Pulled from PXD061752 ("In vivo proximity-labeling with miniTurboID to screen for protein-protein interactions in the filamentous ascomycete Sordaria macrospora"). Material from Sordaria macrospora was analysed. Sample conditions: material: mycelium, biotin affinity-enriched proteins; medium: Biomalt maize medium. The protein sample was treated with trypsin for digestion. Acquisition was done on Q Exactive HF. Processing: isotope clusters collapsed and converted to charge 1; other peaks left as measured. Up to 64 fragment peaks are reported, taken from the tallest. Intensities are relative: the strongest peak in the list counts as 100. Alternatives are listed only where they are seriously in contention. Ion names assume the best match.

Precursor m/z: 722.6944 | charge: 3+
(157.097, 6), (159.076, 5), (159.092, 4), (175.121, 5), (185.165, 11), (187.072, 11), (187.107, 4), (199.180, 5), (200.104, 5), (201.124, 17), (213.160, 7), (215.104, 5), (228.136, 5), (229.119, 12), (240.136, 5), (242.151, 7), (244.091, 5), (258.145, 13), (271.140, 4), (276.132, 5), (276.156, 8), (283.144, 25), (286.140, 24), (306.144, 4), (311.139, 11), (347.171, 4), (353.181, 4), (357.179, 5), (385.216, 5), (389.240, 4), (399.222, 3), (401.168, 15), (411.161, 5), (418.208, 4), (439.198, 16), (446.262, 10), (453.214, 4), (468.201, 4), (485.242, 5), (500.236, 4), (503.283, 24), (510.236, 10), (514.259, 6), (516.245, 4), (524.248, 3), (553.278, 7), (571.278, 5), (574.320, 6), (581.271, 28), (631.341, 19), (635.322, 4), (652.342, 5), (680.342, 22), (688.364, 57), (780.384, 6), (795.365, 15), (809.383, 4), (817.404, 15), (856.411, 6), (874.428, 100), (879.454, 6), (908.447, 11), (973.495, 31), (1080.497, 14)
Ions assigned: 276.156 -> y2, 389.240 -> y3, 446.262 -> y4, 503.283 -> y5, 574.320 -> y6, 631.341 -> y7, 688.364 -> y8, 817.404 -> y9, 874.428 -> y10, 973.495 -> y11, 311.139 -> b2, 439.198 -> b3, 510.236 -> b4, 581.271 -> b5, 680.342 -> b6, 795.365 -> b7, 908.447 -> b8, 1080.497 -> b10, 258.145 -> y2-H2O, 856.411 -> y10-H2O, 283.144 -> a2, 553.278 -> a5, 652.342 -> a6, 157.097 -> internal VG, 159.076 -> internal GE-CO, 185.165 -> internal IV-CO, 187.072 -> internal GE, 187.107 -> internal VD-CO, 200.104 -> internal QA, 201.124 -> internal DL-CO, 213.160 -> internal IV, 215.104 -> internal VD, 228.136 -> internal GGL, 229.119 -> internal DL, 242.151 -> internal AAV, 244.091 -> internal GEG, 271.140 -> internal QAA, 286.140 -> internal AVD, 347.171 -> internal FQA, 357.179 -> internal AAVD, 399.222 -> internal AVDL, 401.168 -> internal DLGD, 418.208 -> internal FQAA
Best hit: YFQAAVDLGDIVGEGGAGGLEK (high, 99%)
Error: -1.2 ppm; Matched intensity: 86%; Cleavages seen: 18 of 21; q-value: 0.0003; Organism: Sordaria macrospora; Neutral mass: 2165.061 Da; Order taken from the database: Y1-F2, G9-D10, E21-K22